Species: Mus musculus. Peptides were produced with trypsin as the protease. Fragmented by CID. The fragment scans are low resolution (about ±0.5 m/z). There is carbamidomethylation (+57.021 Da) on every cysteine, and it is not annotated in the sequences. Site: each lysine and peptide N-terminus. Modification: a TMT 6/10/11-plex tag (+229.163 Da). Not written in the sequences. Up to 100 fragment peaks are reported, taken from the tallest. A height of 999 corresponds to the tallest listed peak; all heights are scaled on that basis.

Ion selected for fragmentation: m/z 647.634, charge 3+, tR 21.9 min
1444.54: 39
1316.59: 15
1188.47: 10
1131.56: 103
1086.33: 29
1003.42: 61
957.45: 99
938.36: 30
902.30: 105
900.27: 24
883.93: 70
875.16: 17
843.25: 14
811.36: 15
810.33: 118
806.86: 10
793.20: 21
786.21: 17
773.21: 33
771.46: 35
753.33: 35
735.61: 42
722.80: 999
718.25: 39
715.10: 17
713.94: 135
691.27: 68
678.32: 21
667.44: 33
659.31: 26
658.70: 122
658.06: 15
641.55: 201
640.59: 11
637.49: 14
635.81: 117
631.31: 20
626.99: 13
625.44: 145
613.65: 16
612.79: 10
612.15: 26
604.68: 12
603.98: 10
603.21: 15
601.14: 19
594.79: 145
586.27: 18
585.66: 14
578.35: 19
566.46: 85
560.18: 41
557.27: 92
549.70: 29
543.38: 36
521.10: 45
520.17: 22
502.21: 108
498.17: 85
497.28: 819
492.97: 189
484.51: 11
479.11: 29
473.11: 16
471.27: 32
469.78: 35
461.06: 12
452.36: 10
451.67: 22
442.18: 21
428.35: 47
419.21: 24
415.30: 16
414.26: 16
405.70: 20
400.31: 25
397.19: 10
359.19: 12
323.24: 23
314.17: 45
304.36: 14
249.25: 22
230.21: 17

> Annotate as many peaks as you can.
400.31  y4
471.27  y5
900.27  y10
957.45  y11
479.11  y11++
1086.33  y12
612.15  y13++
691.27  y15++
560.18  b4
718.25  b6
492.97  b8++
521.10  b9++
549.70  b10++
678.32  b13++
771.46  b15++
883.93  b18++
641.55  prec-H2O+++

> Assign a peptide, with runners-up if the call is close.
SAGDASHEGGGAEDAAGPR (very strong)